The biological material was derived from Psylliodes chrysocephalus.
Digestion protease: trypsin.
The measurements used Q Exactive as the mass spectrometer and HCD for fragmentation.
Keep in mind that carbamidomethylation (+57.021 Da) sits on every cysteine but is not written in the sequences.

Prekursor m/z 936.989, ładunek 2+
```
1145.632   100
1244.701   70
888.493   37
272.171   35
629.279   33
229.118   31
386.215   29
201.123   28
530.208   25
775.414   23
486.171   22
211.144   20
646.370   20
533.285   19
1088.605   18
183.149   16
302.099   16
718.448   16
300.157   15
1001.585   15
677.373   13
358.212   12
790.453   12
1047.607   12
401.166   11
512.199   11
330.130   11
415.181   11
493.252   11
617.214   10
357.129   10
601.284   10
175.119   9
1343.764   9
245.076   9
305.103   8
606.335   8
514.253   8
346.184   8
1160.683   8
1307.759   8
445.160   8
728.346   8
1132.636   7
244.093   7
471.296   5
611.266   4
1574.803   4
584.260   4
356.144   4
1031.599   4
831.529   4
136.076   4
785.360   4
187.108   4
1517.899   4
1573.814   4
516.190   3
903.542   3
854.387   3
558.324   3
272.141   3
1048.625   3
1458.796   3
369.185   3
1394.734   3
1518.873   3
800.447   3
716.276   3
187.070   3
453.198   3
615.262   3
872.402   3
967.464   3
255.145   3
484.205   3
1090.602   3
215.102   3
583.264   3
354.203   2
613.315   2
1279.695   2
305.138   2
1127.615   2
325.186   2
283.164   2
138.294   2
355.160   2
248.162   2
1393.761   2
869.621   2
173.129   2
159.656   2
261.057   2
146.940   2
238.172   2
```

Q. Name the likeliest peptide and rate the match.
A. DLADDVVGSILELFNPR (prob. 0.99)

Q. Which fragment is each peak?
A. 175.119 -> y1+ | 272.171 -> y2+ | 386.215 -> y3+ | 533.285 -> y4+ | 646.370 -> y5+ | 775.414 -> y6+ | 888.493 -> y7+ | 1001.585 -> y8+ | 1088.605 -> y9+ | 1145.632 -> y10+ | 1244.701 -> y11+ | 1343.764 -> y12+ | 1458.796 -> y13+ | 1573.814 -> y14+ | 229.118 -> b2+ | 300.157 -> b3+ | 415.181 -> b4+ | 530.208 -> b5+ | 629.279 -> b6+ | 728.346 -> b7+ | 785.360 -> b8+ | 872.402 -> b9+ | 255.145 -> y2-NH3+ | 369.185 -> y3-NH3+ | 1127.615 -> y10-H2O+ | 512.199 -> b5-H2O+ | 611.266 -> b6-H2O+ | 854.387 -> b9-H2O+ | 967.464 -> b10-H2O+ | 201.123 -> a2+ | 601.284 -> a6+ | 187.070 -> internal AD | 187.108 -> internal DV-CO | 215.102 -> internal DV | 302.099 -> internal ADD | 330.130 -> internal DDV | 401.166 -> internal ADDV

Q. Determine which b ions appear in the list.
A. b2, b3, b4, b5, b6, b7, b8 and b9.

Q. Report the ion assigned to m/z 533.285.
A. m/z 533.285 is identified as y4+, representing the last 4 residues (FNPR), charge 1+.

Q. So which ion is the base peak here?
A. The ion observed at m/z 1145.632 is y10+. It represents the last 10 residues (GSILELFNPR), charge 1+.

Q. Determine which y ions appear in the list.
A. y1, y2, y3, y4, y5, y6, y7, y8, y9, y10, y11, y12, y13 and y14.